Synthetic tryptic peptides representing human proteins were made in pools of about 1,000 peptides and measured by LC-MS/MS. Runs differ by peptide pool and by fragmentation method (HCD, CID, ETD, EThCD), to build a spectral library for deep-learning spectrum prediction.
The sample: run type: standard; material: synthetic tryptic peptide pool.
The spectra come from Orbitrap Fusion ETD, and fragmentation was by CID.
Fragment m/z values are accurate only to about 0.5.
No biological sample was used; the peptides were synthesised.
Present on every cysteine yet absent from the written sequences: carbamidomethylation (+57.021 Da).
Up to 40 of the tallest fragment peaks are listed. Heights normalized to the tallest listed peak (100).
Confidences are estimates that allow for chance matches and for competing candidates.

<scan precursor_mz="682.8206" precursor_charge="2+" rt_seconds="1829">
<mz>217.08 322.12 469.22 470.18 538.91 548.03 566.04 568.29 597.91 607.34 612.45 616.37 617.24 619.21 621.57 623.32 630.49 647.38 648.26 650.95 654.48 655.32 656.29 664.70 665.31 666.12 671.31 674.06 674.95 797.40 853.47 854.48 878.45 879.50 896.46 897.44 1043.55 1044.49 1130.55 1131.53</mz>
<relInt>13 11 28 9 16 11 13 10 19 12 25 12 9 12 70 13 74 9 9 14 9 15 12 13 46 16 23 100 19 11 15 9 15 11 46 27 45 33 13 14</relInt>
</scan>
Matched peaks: 322.12 -> y3 +SES | 469.22 -> y4 +F | 568.29 -> y5 +V | 655.32 -> y6 +S | 623.32 -> b6 | 797.40 -> b8 +SS | 896.46 -> b9 +V | 1043.55 -> b10 +F | 1130.55 -> b11 +S | 630.49 -> b12^2 +E | 217.08 -> y2-18 | 878.45 -> b9-18 | 674.06 -> precursor-18^2 | 470.18 -> y4+i | 879.50 -> b9-18+i | 897.44 -> b9+i | 1044.49 -> b10+i
Match: LHVSGESSVFSES
Reliability: secure
Modifications: none | Backbone bonds with an ion: 7 of 12 | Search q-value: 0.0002 | Measured neutral mass: 1363.627 Da | Residues the ladder does not order: L1-E6